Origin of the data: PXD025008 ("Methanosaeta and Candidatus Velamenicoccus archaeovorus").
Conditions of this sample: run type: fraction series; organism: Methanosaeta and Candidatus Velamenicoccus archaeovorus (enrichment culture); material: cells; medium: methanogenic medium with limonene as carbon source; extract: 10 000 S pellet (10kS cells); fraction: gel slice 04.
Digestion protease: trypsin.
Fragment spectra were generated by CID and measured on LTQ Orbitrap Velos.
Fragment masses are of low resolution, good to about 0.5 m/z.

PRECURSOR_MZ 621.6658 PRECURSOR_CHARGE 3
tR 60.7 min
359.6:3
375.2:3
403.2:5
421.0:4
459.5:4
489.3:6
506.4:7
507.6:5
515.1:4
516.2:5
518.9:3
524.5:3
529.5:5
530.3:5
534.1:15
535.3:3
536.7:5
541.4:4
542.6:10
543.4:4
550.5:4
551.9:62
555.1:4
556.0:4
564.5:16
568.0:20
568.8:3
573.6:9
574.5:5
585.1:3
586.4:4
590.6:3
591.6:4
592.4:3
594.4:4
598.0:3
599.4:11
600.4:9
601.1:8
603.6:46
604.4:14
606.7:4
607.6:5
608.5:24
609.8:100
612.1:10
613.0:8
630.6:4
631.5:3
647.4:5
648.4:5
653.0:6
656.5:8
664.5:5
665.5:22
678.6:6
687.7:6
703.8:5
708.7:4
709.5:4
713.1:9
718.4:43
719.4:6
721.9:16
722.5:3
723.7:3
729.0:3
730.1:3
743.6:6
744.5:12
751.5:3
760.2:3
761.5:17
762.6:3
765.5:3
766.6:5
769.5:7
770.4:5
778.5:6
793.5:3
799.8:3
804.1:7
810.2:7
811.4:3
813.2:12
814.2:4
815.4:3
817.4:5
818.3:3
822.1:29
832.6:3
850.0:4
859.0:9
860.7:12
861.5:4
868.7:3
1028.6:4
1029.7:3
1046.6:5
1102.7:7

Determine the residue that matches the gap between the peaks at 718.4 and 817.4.
Spacing 99.0 -> valine (V), residue mass 99.1.

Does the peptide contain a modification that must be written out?
Nope.

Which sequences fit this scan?
GYSLINLPSTVTQNDLK 99%

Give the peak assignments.
375.2 is y(3)+, 489.3 is y(4)+, 718.4 is y(6)+, 817.4 is y(7)+, 551.9 is y(10)++, 608.5 is y(11)++, 665.5 is y(12)++, 721.9 is y(13)++, 822.1 is y(15)++, 534.1 is b(5)+, 761.5 is b(7)+, 1046.6 is b(10)+, 573.6 is b(11)++, 859.0 is b(16)++, 713.1 is y(13)-H2O++, 813.2 is y(15)-H2O++, 744.5 is b(7)-NH3+, 564.5 is b(11)-H2O++, 599.4 is y(5)-H2O+ or y(11)-H2O++, 535.3 is b(5)+ 13C, 719.4 is y(6)+ 13C, 762.6 is b(7)+ 13C, 818.3 is y(7)+ 13C

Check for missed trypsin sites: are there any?
There are none.

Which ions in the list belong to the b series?
b5, b7, b10, b11 and b16.

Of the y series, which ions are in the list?
y3, y4, y6, y7, y10, y11, y12, y13 and y15.